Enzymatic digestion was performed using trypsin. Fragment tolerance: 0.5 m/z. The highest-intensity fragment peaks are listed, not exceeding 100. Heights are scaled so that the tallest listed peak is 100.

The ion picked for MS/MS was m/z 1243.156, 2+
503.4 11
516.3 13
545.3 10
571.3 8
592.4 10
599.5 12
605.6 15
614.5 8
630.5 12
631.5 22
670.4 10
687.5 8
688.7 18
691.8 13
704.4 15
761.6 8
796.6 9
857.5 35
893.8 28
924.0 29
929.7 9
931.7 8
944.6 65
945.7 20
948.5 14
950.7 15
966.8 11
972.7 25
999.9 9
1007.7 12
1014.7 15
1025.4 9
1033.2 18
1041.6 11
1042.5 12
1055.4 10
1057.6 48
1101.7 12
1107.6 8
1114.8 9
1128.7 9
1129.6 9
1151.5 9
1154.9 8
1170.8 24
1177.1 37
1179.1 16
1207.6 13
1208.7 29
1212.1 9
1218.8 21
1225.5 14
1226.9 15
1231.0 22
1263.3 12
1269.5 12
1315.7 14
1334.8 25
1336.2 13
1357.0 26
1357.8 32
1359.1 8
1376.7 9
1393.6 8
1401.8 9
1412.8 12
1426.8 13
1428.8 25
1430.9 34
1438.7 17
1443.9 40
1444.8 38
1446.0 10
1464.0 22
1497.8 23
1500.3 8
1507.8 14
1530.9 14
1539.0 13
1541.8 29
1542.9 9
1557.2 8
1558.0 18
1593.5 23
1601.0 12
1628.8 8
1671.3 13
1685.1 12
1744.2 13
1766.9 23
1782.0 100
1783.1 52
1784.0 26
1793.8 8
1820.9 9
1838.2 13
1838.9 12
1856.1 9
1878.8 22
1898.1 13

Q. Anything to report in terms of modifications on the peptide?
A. No modifications to list.

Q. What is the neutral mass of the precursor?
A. The expression (m/z − 1.00728) × 2 evaluates to 2484.297 Da.

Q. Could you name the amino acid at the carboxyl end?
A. Lysine, symbol K.

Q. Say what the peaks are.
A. 516.3: y5 | 630.5: y6 | 857.5: y8 | 944.6: y9 | 1057.6: y10 | 1170.8: y11 | 1443.9: y14 | 1685.1: y16 | 1782.0: y17 | 948.5: y18²⁺ | 704.4: b7 | 929.7: b9 | 1042.5: b10 | 1129.6: b11 | 1315.7: b13 | 1428.8: b14 | 1541.8: b15 | 1856.1: b18 | 1426.8: y14-NH3 | 1101.7: a11 | 945.7: y9 iso1 | 1444.8: y14 iso1 | 1542.9: b15 iso1 | 1783.1: y17 iso1

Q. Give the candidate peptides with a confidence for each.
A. IFSGNANPQLSGEIISNLNIAQGK [99%]

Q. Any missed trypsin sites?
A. No site was missed.

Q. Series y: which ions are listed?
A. y5, y6, y8, y9, y10, y11, y14, y16, y17 and y18.

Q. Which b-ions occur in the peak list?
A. b7, b9, b10, b11, b13, b14, b15 and b18.